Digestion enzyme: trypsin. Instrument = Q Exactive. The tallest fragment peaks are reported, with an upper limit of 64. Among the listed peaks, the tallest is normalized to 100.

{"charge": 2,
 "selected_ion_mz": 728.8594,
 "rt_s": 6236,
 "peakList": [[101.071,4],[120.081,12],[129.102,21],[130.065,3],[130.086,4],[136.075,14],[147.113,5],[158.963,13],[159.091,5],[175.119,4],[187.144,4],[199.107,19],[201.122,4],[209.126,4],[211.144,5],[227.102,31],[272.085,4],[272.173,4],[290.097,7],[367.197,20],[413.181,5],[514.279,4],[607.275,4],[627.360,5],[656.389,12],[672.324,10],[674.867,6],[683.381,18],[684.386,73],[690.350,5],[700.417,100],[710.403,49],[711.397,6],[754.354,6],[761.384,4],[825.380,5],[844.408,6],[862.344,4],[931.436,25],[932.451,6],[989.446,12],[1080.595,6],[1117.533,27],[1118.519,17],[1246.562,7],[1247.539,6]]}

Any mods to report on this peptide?
No.

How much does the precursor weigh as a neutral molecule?
1455.704 Da, the result of (m/z minus 1.00728) times 2.

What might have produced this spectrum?
IPEWSSQYVGYK
Chance of being right: 99%
Next best: nothing close

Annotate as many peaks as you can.
101.071 [imm. Q]; 129.102 [y1-H2O]; 130.086 [y1-NH3]; 136.075 [imm. Y]; 147.113 [y1]; 159.091 [imm. W]; 211.144 [b2]; 367.197 [y3]; 413.181 [int(PEW)]; 672.324 [y11^2]; 844.408 [y7]; 931.436 [y8]; 1117.533 [y9]; 1246.562 [y10]

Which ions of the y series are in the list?
y1, y3, y7, y8, y9, y10 and y11.